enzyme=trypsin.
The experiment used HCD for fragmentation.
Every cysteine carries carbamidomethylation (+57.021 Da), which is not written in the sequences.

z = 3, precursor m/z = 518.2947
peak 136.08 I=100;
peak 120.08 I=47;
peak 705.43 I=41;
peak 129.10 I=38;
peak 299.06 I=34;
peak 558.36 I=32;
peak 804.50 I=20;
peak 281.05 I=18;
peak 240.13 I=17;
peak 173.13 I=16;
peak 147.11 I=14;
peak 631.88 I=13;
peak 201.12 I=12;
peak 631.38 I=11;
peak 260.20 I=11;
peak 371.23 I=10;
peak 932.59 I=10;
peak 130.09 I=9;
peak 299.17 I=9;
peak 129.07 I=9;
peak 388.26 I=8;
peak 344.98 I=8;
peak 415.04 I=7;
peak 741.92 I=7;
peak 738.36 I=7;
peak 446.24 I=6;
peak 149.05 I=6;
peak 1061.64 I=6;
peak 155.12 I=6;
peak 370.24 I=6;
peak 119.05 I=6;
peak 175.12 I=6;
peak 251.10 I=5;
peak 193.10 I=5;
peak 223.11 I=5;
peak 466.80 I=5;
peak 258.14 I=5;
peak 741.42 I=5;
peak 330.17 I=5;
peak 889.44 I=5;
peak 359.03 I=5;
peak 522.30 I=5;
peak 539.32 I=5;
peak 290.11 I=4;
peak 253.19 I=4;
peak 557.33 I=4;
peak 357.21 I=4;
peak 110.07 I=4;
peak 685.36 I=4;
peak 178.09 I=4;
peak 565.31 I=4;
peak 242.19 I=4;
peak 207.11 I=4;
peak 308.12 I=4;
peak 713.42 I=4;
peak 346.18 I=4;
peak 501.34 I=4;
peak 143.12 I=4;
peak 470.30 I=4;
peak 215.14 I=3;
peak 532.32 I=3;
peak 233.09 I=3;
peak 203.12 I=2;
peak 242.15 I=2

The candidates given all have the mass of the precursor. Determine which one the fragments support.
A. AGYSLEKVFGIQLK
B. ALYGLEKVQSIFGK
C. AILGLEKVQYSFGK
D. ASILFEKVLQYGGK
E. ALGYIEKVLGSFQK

A
A count of matched b and y ions gives 13 for A, 2 for B, 2 for C, 2 for D and 3 for E.

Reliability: confident
Ions assigned: 136.08 (Y immonium), 120.08 (F immonium), 705.43 (y6), 129.10 (y1-H2O), 558.36 (y5), 804.50 (y7), 240.13 (int EK-H2O), 173.13 (int SL-CO), 147.11 (y1), 631.88 (y11 2+ iso1), 201.12 (int SL), 631.38 (y11 2+), 260.20 (y2), 371.23 (y3-NH3), 932.59 (y8), 130.09 (y1-NH3), 299.17 (int GIQ), 129.07 (b2), 388.26 (y3), 741.92 (y13 2+ iso1), 446.24 (int FGIQ), 1061.64 (y9), 370.24 (y3-H2O), 251.10 (int YS), 223.11 (int YS-CO), 466.80 (y8 2+), 258.14 (int EK), 741.42 (y13 2+), 330.17 (int SLE), 290.11 (int GYS-H2O), 357.21 (int EKV), 242.19 (y2-H2O), 308.12 (int GYS), 501.34 (y4), 470.30 (int LEKV), 233.09 (int YS-H2O), 242.15 (int IQ)